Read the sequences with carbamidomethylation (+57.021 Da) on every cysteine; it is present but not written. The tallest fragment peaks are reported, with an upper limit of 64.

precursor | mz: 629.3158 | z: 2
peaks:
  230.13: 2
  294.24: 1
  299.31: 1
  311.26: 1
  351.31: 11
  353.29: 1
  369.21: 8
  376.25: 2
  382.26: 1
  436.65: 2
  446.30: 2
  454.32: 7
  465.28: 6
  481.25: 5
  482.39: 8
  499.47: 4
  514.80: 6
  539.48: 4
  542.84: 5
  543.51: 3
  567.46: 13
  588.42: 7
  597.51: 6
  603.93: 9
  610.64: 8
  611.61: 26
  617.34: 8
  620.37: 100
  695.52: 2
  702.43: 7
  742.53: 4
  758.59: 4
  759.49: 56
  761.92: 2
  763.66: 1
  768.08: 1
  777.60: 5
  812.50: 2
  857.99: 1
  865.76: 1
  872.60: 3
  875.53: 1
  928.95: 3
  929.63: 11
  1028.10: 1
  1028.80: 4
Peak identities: 299.31 (y2 +NR(+10)) | 446.30 (y3 +M(ox)) | 702.43 (y6 +AGQ) | 759.49 (y7 +G) | 872.60 (y8 +I) | 929.63 (y9 +G) | 465.28 (y9^2) | 1028.80 (y10 +V) | 499.47 (b5) | 742.53 (y7-NH3) | 369.21 (b4-NH3) | 482.39 (b5-NH3) | 539.48 (b6-NH3) | 620.37 (precursor-H2O^2)
Putative peptide: QTVGIGAGQM(ox)NR(+10) (confidence 99%)
PTMs: oxidation on M10 and a heavy SILAC label on R12; Calculated monoisotopic mass: 1256.6171 Da; Mass error: -0.0 ppm; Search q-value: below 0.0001; Source protein: Bifunctional purine biosynthesis protein PurH (purH, A6QFT1); Species: Staphylococcus aureus

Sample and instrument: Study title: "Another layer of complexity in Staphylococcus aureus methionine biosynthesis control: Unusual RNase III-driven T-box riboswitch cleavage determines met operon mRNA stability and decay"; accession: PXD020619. The sample originates from Staphylococcus aureus subsp. aureus str. Newman. Sample conditions: strain: Newman; material: cells; medium: chemically defined medium without methionine; treatment: methionine addition after methionine deprivation; dose: 10 mM methionine. Peptides were generated by digestion with trypsin. Fragment m/z values are accurate only to about 0.5.